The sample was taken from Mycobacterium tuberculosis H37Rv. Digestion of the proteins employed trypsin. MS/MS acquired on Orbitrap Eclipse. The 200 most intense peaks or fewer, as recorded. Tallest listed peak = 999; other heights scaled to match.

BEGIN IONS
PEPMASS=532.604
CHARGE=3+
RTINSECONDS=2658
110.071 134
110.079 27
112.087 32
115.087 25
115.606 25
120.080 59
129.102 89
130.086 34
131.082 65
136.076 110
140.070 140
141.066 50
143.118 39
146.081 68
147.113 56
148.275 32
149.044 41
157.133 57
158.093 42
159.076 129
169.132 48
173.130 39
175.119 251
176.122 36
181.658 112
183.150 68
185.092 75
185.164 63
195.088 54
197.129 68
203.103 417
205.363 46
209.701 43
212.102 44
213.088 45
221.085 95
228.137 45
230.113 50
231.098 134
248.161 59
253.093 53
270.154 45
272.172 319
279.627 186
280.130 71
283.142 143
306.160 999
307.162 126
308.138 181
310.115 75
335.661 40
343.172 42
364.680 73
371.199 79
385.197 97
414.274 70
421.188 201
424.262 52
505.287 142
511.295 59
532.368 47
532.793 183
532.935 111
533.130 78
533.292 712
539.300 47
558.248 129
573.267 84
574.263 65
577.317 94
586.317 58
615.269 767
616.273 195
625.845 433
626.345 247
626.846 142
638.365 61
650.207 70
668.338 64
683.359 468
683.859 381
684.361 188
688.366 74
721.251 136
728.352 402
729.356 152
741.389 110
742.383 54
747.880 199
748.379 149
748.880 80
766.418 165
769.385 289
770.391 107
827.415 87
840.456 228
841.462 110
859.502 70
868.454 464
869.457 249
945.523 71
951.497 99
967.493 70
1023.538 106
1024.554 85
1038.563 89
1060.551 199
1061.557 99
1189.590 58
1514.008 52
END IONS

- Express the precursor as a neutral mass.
  1594.790 Da, where the mass equals 3 times (m/z − 1.00728).

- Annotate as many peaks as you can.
  - imm(H), 110.071
- imm(R-17), 112.087
- y1-17, 158.093
- internal PV-28, 169.132
- y1, 175.119
- y1 M+1, 176.122
- internal GH, 195.088
- internal PV, 197.129
- a2, 203.103
- b2-18, 213.088
- b2, 231.098
- internal HD, 253.093
- y4(2+), 279.627
- y4(2+) M+1, 280.130
- y2, 306.160
- y2 M+1, 307.162
- y5(2+), 308.138
- internal GHD, 310.115
- b6(2+), 335.661
- internal DAR, 343.172
- y6(2+), 364.680
- b7(2+), 385.197
- y3, 421.188
- y4, 558.248
- b5, 573.267
- y5, 615.269
- y5 M+1, 616.273
- y11(2+), 625.845
- y11(2+) M+1, 626.345
- y11(2+) M+2, 626.846
- y12(2+), 683.359
- y12(2+) M+1, 683.859
- y12(2+) M+2, 684.361
- y6, 728.352
- y6 M+1, 729.356
- a7, 741.389
- y13(2+), 747.880
- y13(2+) M+1, 748.379
- y13(2+) M+2, 748.880
- b7, 769.385
- b7 M+1, 770.391
- y7, 827.415
- a8, 840.456
- a8 M+1, 841.462
- b8, 868.454
- b8 M+1, 869.457
- y9, 1023.538
- b10, 1038.563

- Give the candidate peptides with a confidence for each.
  * TEDARPVVIGHDMR: 99%

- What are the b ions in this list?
  b2, b5, b6, b7, b8 and b10.

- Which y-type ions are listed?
  y1, y2, y3, y4, y5, y6, y7, y9, y11, y12 and y13.